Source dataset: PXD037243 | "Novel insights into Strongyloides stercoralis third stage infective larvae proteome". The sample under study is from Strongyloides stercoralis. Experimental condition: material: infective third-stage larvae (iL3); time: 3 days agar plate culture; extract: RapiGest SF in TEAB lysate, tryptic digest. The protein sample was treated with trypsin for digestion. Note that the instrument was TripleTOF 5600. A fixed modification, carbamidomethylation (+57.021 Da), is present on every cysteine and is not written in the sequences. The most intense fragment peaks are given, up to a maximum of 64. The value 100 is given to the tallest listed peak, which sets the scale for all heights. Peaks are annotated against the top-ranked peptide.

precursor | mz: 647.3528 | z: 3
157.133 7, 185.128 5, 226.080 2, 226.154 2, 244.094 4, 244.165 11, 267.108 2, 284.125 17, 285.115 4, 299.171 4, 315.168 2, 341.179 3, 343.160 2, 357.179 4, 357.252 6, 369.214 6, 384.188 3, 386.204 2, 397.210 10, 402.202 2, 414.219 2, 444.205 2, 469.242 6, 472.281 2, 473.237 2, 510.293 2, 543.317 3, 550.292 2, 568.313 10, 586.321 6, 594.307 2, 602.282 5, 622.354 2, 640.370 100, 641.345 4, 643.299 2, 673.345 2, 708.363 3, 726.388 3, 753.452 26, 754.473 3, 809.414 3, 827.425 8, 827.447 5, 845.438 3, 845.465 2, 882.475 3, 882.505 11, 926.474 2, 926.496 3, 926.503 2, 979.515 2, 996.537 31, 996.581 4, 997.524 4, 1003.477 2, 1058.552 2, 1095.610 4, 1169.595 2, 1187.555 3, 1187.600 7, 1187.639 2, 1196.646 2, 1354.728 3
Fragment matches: 157.13 (a2), 185.13 (b2), 226.15 (y2-H2O), 244.09 (int NE), 244.17 (y2), 284.13 (int PAD), 299.17 (b3), 315.17 (int INS), 343.16 (int VNE), 357.18 (int NEL), 357.25 (y3), 386.20 (b4), 397.21 (int LPAD), 402.20 (int NSTV), 469.24 (b5-H2O), 472.28 (y4), 543.32 (y5), 568.31 (b6-H2O), 586.32 (b6), 622.35 (y6-H2O), 640.37 (y6), 641.35 (precursor-H2O^3), 673.35 (b7), 726.39 (b8-H2O), 753.45 (y7), 827.43 (b9-H2O), 845.44 (b9), 882.51 (y8), 926.50 (b10-H2O), 979.52 (y9-NH3), 996.54 (y9), 1058.55 (b11), 1095.61 (y10), 1169.60 (b12-H2O), 1187.60 (b12), 1196.65 (y11), 1354.73 (y13)
Assignment: AINSTVSATVNELPADLPK
Chance of being right: 99%
Modified residues: none
Elemental formula: C84H142N22O30
Mass error: +5.3 ppm
Matched intensity: 80%
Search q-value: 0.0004
Observed mass: 1939.037 Da
Stretches of unproven order: A1-I2, T5-V6, P18-K19